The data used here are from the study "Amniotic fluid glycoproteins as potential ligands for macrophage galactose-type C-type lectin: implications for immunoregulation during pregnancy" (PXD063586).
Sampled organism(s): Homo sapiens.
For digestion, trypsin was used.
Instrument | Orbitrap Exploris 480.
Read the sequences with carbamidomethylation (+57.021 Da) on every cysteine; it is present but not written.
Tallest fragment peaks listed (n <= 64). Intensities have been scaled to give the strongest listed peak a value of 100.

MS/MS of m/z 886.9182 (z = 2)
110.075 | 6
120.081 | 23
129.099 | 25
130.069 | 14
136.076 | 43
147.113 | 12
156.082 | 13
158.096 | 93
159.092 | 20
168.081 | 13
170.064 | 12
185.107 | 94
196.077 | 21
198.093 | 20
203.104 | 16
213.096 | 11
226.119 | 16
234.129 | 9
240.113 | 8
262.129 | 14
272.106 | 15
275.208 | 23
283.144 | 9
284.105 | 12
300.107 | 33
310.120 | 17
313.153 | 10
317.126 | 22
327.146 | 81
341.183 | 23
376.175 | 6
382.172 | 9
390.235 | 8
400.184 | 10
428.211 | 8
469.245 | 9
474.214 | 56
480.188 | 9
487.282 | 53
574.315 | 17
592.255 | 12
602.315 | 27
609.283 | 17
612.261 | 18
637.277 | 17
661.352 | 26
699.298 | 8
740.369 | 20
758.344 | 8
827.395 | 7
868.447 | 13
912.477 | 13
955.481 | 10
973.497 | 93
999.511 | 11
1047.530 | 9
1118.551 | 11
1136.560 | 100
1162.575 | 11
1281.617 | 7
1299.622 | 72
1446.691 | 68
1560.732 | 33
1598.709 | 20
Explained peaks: Imm-F at 120.081, Imm-Y at 136.076, y1 at 147.113, Imm-W at 159.092, a1 at 185.107, int(PQ) at 226.119, y2 at 275.208, b2-NH3 at 310.120, int(SPQ) at 313.153, b2 at 327.146, int(PDK) at 341.183, y3 at 390.235, int(SPQS) at 400.184, int(SPDK) at 428.211, b3 at 474.214, y5 at 574.315, a4 at 609.283, int(PQSSPD) at 612.261, b4 at 637.277, y6 at 661.352, y8-H2O at 868.447, y9-H2O at 955.481, y9 at 973.497, y10-H2O at 1118.551, y10 at 1136.560, y11-H2O at 1281.617, y11 at 1299.622, y12 at 1446.691, y13 at 1560.732
Putative peptide: (+26)-WNFYYSPQSSPDKK 85% or something unlisted 15%
Precursor error: +0.7 ppm; Intensity explained: 61%; Bonds covered: 10 of 13; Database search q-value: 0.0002; Organism: Homo sapiens; Order taken from the database: S6-Q8, S10-P11